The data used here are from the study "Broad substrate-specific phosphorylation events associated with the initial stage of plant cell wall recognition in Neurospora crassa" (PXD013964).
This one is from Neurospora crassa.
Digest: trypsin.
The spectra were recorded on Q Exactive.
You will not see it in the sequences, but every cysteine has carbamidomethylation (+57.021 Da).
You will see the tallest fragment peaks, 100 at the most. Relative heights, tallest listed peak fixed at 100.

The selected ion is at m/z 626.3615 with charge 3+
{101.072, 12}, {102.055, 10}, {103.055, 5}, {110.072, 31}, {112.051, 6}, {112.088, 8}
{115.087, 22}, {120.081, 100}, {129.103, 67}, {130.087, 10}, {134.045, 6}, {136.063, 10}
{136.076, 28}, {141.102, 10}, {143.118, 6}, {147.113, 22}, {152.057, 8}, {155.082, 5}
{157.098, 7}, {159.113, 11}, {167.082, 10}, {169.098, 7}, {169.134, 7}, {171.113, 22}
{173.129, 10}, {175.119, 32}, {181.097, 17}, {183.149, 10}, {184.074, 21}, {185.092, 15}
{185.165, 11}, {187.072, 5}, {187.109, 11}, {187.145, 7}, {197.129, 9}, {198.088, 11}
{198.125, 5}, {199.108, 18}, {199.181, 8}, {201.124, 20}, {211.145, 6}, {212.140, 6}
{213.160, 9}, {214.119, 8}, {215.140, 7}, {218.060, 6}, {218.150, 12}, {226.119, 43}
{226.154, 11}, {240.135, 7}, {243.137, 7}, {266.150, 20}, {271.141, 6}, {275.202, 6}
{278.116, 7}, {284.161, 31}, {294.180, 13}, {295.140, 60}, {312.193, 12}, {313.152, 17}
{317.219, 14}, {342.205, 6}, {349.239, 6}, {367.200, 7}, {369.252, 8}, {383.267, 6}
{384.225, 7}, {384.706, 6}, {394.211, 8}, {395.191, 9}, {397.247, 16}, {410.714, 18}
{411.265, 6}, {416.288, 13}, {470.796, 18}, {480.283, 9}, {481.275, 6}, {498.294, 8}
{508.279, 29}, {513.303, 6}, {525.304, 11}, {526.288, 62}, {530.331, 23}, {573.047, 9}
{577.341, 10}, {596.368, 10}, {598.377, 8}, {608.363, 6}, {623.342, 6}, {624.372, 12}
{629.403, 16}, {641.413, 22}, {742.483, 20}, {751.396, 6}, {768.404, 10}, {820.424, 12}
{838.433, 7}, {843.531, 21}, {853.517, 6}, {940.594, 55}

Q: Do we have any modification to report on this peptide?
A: Negative.

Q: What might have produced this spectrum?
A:
1) PSVLEPQSVPTLVNVGLK [0.99]

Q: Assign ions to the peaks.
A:
mz,ion
147.11,y1 +K
317.22,y3 +GL
159.11,y3++
416.29,y4 +V
530.33,y5 +N
629.40,y6 +V
742.48,y7 +L
843.53,y8 +T
470.80,y9++ +P
185.09,b2 +PS
284.16,b3 +V
397.25,b4 +L
526.29,b5 +E
623.34,b6 +P
751.40,b7 +Q
838.43,b8 +S
129.10,y1-H2O
130.09,y1-NH3
513.30,y5-NH3
167.08,b2-H2O
266.15,b3-H2O
508.28,b5-H2O
820.42,b8-H2O
157.10,a2
369.25,a4
498.29,a5
271.14,int(NVG)
294.18,int(PTL-H2O)
295.14,int(PQS-H2O)
312.19,int(PTL)
313.15,int(PQS)
342.21,int(VLE)
384.23,int(NVGL)
525.30,int(PTLVN)
624.37,int(PTLVNV)
101.07,imm. Q
102.06,imm. E

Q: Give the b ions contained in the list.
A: b2, b3, b4, b5, b6, b7 and b8.